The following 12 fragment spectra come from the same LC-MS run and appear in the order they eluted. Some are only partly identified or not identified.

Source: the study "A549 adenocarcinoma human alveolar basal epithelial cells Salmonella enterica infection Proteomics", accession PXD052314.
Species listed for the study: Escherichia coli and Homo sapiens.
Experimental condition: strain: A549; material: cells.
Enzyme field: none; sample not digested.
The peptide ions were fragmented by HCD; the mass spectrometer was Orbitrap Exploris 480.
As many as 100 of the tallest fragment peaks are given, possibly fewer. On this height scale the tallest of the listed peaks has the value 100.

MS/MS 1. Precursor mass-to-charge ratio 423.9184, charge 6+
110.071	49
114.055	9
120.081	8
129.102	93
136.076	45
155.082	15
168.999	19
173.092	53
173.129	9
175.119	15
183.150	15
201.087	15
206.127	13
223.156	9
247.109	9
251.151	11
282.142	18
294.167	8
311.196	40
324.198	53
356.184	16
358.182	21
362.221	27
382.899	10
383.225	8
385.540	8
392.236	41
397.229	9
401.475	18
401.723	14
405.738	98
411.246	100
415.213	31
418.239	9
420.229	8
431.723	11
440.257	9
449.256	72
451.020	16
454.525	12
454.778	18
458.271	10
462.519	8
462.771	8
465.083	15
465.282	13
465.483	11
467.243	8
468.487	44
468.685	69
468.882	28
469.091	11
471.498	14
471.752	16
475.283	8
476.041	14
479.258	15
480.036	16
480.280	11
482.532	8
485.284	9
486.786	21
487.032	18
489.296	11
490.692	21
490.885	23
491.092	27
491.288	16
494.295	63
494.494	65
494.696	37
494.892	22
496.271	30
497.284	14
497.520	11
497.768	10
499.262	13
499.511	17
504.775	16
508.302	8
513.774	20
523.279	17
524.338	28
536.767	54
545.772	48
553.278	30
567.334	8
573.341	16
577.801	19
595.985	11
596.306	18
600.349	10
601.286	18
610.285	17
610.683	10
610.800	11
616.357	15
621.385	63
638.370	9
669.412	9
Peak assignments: imm. H at 110.071, a2 at 173.092, b2 at 201.087, y3²⁺ at 206.127, y5²⁺ at 311.196, y3 at 411.246, y8²⁺ at 489.296, b5 at 499.262, y4 at 524.338, y16³⁺ at 600.349, y5 at 621.385
Candidate: AEARAIKNGKGLHSKKEVPIHRV [highly likely]
Elemental formula: C111H192N38O30 | Theoretical neutral mass: 2537.4667 Da | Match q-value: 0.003 | Residues the ladder does not order: A1-E2, A3-A5, I6-K7, N8-K15, K16-V18, H21-V23

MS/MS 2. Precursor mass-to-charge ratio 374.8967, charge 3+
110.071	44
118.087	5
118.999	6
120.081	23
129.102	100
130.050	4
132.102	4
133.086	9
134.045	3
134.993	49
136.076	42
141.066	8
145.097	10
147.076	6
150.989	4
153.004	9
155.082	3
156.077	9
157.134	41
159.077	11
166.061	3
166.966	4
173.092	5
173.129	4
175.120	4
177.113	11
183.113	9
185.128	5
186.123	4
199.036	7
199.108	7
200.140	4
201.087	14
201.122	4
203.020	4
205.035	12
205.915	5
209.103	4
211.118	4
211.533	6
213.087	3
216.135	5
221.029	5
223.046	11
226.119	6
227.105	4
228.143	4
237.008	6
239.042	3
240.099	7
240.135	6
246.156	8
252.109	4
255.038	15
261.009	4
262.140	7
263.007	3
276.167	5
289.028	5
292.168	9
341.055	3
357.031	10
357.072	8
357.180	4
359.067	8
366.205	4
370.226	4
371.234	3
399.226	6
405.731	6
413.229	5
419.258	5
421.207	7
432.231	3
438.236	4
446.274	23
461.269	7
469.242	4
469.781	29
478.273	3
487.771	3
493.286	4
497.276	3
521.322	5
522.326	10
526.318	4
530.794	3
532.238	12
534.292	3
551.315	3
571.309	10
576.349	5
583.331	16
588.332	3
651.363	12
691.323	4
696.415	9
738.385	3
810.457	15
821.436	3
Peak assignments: imm. H at 110.071, a2 at 157.134, b2 at 185.128, y3-H2O²⁺ at 186.123, y2 at 276.167, y5²⁺ at 292.168, y3-H2O at 371.234, y7²⁺ at 405.731, y4 at 446.274, y8-NH3²⁺ at 461.269, y8²⁺ at 469.781, int KNIH at 493.286, y9²⁺ at 526.318, y5 at 583.331, y6 at 696.415, y7 at 810.457
Candidate: AIKNIHGIRT [almost certain]
Elemental formula: C49H87N17O13 | Theoretical neutral mass: 1121.6669 Da | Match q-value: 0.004 | Residues the ladder does not order: G7-I8, R9-T10

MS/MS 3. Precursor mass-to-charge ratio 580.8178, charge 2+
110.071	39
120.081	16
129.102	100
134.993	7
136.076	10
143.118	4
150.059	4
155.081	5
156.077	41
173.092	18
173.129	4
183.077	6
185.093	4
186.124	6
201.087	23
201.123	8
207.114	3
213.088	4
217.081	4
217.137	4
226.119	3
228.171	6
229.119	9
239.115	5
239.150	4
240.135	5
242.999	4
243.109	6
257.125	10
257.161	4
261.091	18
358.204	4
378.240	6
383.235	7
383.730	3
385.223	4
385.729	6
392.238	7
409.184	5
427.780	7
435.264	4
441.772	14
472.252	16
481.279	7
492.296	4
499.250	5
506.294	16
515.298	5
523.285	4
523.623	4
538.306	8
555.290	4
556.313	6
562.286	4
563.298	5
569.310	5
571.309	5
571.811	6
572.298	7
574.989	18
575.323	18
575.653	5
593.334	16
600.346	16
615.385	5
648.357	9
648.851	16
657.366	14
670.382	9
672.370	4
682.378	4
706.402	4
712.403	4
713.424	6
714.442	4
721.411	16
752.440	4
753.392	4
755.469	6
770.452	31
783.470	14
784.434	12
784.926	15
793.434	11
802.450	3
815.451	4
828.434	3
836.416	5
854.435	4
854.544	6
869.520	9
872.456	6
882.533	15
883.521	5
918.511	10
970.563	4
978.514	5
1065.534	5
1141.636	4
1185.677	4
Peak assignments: y1 at 150.059, b2 at 186.124, y2-H2O at 261.091, b7-H2O²⁺ at 383.235, b7-NH3²⁺ at 383.730, b7²⁺ at 392.238, b8²⁺ at 441.772, b9²⁺ at 506.294, precursor-H2O²⁺ at 571.811, precursor-NH3²⁺ at 572.298, b6 at 670.382, a7 at 755.469, b7 at 783.470, a8 at 854.544, b8 at 882.533
Candidate: KGRPCKIVEM [more likely than not]
Apparently also in the isolation window: EAVKQGSATVGLKSKTH [z=3] - y1 at 156.077, b2 at 201.087, y2 at 257.125, y3 at 385.223, y4 at 472.252, b5 at 556.313, y5 at 600.346, y7 at 770.452, y8 at 869.520

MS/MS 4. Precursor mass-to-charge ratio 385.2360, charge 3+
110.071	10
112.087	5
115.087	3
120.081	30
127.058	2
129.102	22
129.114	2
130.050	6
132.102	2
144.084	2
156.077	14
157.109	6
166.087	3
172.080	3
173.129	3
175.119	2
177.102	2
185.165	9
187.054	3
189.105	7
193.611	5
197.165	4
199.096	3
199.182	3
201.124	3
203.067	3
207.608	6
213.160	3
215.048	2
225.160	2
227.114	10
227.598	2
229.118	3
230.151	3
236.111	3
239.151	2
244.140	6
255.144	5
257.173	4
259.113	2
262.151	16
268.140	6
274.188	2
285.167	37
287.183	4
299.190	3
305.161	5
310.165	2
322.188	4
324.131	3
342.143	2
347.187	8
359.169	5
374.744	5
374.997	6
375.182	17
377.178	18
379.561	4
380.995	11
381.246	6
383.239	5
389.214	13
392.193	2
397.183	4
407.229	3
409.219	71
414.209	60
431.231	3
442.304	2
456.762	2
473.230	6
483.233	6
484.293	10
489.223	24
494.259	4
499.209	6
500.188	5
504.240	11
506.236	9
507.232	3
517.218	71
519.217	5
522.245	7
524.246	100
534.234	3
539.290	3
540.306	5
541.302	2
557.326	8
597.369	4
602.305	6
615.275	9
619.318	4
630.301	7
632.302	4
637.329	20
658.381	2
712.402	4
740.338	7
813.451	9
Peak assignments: -
Candidate: not identified
Part of the spectrum fits: RQECLDSRF [z=3] - y1 at 166.087, b2 at 285.167, y2 at 322.188, y3 at 409.219, b3 at 414.209, b4 at 517.218, y4 at 524.246, b5 at 630.301, y5 at 637.329, y6 at 740.338

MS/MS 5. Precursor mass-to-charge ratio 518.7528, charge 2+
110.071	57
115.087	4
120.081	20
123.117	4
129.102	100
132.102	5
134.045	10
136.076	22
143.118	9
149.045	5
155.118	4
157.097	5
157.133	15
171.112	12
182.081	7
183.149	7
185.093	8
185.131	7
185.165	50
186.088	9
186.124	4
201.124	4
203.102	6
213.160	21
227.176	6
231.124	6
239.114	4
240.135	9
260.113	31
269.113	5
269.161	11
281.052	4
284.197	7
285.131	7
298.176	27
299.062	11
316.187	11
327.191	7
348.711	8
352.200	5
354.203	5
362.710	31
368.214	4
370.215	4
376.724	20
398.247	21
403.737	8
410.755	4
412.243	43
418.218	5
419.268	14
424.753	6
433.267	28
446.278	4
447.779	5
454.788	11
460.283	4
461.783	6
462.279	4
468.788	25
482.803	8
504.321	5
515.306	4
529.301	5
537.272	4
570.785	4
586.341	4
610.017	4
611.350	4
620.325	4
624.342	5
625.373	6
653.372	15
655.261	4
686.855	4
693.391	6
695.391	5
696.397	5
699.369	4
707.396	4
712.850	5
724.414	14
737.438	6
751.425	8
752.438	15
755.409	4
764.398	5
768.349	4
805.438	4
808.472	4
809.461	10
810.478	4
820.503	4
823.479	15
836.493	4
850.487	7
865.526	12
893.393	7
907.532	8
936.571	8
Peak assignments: -
Candidate: unknown

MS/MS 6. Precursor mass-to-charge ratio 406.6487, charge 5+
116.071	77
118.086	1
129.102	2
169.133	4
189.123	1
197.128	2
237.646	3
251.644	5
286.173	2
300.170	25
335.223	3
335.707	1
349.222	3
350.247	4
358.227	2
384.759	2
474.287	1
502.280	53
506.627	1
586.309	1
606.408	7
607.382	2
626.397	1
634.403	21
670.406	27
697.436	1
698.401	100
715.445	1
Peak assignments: -
Candidate: no peptide assigned

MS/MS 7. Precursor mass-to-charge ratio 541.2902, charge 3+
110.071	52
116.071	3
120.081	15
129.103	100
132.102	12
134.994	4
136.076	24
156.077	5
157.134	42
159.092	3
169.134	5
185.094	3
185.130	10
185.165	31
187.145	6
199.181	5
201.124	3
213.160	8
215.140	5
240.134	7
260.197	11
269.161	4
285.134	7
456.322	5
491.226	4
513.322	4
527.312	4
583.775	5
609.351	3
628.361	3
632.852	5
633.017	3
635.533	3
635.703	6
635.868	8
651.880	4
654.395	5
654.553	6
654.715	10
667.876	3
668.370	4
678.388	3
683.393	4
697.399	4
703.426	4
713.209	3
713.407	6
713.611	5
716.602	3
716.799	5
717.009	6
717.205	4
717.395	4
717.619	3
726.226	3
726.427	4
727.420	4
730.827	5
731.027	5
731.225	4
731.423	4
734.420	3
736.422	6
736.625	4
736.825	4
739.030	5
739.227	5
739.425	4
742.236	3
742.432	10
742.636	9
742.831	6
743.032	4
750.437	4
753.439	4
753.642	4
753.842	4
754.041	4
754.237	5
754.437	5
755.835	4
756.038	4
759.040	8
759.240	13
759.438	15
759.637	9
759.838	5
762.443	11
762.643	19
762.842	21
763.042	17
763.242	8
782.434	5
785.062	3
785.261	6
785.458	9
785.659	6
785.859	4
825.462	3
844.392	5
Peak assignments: -
Candidate: unknown

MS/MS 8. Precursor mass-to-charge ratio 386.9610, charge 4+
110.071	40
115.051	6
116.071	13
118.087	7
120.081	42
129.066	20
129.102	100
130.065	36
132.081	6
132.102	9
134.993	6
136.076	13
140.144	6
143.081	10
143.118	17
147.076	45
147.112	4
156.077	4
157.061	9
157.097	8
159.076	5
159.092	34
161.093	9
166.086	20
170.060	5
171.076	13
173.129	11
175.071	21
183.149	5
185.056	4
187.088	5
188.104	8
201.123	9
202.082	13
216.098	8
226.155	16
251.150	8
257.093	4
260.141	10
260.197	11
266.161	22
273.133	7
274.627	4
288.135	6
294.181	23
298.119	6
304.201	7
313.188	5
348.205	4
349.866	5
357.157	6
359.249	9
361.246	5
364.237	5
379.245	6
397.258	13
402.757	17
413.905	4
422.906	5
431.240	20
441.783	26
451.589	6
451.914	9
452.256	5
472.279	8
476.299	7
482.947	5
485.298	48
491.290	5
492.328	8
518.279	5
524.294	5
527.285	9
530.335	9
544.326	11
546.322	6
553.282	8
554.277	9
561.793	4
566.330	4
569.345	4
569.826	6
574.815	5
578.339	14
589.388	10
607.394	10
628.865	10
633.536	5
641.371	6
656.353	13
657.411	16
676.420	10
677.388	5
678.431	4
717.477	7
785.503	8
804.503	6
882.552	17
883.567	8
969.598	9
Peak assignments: imm. H at 110.071, imm. F at 120.081, a2 at 147.076, b2-H2O at 157.061, imm. W at 159.092, y1 at 166.086, b2 at 175.071, y2 at 294.181, int SPK at 313.188, int LLH at 364.237, int LHK at 379.245, y3 at 431.240, y7²⁺ at 441.783, y8²⁺ at 485.298, int KLLH at 492.328, y4 at 544.326, y9-NH3²⁺ at 569.826, y9²⁺ at 578.339, y10²⁺ at 628.865, y5 at 657.411, int PKLLHK at 717.477, y6 at 785.503, y7 at 882.552, y8 at 969.598
Candidate: SSNTWSPKLLHKF [almost certain]
Elemental formula: C72H109N19O19 | Theoretical neutral mass: 1543.8147 Da | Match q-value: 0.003 | Residues the ladder does not order: none

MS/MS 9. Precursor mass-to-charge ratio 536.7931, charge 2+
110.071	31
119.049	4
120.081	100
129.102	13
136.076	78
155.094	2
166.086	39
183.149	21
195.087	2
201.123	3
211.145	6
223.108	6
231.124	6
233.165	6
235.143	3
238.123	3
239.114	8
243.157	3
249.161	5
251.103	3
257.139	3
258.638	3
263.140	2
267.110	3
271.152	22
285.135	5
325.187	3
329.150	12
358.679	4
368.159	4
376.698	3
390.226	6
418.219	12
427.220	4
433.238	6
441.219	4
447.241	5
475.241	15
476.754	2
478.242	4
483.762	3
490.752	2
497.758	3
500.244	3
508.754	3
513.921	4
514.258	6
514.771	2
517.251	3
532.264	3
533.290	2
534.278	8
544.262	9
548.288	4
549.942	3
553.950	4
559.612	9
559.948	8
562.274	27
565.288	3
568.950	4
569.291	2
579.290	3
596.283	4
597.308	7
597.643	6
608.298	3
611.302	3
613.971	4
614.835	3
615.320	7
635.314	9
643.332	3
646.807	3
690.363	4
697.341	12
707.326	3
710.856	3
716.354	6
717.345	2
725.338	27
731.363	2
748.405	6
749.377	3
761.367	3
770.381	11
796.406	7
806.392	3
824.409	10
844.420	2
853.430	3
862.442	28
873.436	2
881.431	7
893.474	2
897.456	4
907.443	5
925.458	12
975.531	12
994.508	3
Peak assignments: a2 at 183.149, b2 at 211.145, y2 at 263.140, b3 at 325.187, y4 at 548.288, y5 at 635.314, y6 at 748.405, y7 at 862.442, y8 at 975.531
Candidate: PLNISREML [highly likely]
Elemental formula: C46H81N13O14S | Theoretical neutral mass: 1071.5747 Da | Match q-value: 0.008 | Residues the ladder does not order: R6-E7, M8-L9
Apparently also in the isolation window: RNFGSYVTHETKHFIYF [z=4] - y1 at 166.086, b2 at 271.152, y2 at 329.150, b3 at 418.219, b4 at 475.241, b5 at 562.274, b6 at 725.338, b7 at 824.409, b8 at 925.458

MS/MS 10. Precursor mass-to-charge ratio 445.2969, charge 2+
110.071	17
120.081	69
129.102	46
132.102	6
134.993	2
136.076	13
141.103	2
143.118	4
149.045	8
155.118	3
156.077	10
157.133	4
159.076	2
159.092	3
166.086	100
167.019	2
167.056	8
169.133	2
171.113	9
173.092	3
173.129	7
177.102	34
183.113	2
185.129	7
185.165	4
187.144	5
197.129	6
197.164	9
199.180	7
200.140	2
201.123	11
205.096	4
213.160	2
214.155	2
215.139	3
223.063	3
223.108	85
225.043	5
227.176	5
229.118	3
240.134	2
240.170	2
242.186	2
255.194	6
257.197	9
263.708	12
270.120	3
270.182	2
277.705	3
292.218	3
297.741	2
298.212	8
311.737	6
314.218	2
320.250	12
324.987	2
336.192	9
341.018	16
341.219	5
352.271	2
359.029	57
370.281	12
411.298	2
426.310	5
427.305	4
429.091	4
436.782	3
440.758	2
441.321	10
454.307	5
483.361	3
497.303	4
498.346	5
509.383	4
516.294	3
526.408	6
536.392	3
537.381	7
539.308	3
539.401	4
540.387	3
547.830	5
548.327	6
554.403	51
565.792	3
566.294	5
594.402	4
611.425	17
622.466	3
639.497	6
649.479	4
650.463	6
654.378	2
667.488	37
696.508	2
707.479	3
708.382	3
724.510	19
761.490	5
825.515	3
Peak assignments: imm. F at 120.081, int LG-CO at 143.118, int IA-CO at 157.133, y1 at 166.086, int LG at 171.113, int IA at 185.129, int IL-CO at 199.180, y2-H2O at 205.096, y2 at 223.108, int IL at 227.176, b2-NH3 at 240.170, int KI at 242.186, b2 at 257.197, b5²⁺ at 277.705, int IAI at 298.212, y3 at 336.192, b3-H2O at 352.271, b3 at 370.281, int IAIL at 411.298, int KIAI at 426.310, precursor-NH3²⁺ at 436.782, b4 at 441.321, a5 at 526.408, b5-H2O at 536.392, b5-NH3 at 537.381, b5 at 554.403, b6-H2O at 649.479, b6-NH3 at 650.463, b6 at 667.488, b7-NH3 at 707.479, b7 at 724.510, y7 at 761.490
Candidate: KKIAILGF [almost certain]
Elemental formula: C44H76N10O9 | Theoretical neutral mass: 888.5797 Da | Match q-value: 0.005 | Residues the ladder does not order: none

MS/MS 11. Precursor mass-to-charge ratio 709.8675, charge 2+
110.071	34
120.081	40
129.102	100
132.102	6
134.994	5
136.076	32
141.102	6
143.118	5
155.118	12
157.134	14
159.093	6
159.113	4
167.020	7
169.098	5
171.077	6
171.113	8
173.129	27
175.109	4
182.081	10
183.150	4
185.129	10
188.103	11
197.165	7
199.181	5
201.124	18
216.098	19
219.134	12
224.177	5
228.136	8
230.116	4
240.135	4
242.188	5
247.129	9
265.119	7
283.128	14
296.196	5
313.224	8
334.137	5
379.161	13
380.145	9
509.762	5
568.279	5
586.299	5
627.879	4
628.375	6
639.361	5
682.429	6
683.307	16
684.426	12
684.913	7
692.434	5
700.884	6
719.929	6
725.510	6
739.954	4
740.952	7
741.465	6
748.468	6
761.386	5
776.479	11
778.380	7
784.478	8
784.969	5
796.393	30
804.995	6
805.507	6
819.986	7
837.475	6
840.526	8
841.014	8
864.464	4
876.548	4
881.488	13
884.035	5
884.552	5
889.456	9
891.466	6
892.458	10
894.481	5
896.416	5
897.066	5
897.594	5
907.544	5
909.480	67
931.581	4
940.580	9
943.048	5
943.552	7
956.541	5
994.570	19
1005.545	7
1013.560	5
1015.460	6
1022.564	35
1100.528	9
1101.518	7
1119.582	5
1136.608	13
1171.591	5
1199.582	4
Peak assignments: imm. Y at 136.076, y1 at 182.081, y2-H2O at 265.119, y2 at 283.128, y3-H2O at 379.161, y3-NH3 at 380.145, b5 at 568.279, b6 at 683.307, b7-H2O at 778.380, b7 at 796.393, a8 at 881.488, b8-H2O at 891.466, b8-NH3 at 892.458, b8 at 909.480, a9 at 994.570, b9-NH3 at 1005.545, b9 at 1022.564, b10-NH3 at 1119.582, b10 at 1136.608
Candidate: QARPDDLLINTY [almost certain]
Elemental formula: C62H99N17O21 | Theoretical neutral mass: 1417.7201 Da | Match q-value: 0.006 | Residues the ladder does not order: Q1-D5

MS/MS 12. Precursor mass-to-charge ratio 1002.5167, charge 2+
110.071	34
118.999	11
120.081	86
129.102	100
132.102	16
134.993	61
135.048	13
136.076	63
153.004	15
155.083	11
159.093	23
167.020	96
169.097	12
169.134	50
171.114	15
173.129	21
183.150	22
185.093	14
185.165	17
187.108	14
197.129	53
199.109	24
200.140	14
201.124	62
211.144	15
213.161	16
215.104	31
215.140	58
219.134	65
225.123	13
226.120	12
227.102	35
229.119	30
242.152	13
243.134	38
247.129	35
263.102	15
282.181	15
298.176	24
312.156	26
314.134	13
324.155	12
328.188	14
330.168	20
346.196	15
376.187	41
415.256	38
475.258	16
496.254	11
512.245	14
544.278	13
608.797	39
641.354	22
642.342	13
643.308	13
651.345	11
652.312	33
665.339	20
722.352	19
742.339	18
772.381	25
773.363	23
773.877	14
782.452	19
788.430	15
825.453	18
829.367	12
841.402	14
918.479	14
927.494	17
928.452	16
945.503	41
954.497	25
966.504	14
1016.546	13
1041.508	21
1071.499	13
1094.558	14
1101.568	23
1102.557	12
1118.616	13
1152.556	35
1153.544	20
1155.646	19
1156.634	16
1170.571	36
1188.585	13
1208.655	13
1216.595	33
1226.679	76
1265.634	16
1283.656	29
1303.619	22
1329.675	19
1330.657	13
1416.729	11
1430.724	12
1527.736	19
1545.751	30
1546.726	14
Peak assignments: imm. F at 120.081, y1 at 132.102, a2 at 215.140, b2-H2O at 225.123, y2-H2O at 229.119, b2 at 243.134, y2 at 247.129, int LSP at 298.176, b3-H2O at 312.156, int PTD at 314.134, y3-H2O at 328.188, b3 at 330.168, y3 at 346.196, int IFD at 376.187, int VIFD at 475.258, b17-NH3²⁺ at 928.452, b10 at 1071.499, b11-H2O at 1152.556, b11-NH3 at 1153.544, b11 at 1170.571, b12-H2O at 1265.634, b12 at 1283.656, b13 at 1430.724, b14-H2O at 1527.736, b14 at 1545.751
Candidate: ELSPTDENGKVIFDIVDL [almost certain]
Elemental formula: C89H142N20O32 | Theoretical neutral mass: 2003.0099 Da | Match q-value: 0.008 | Residues the ladder does not order: E1-L2, P4-K10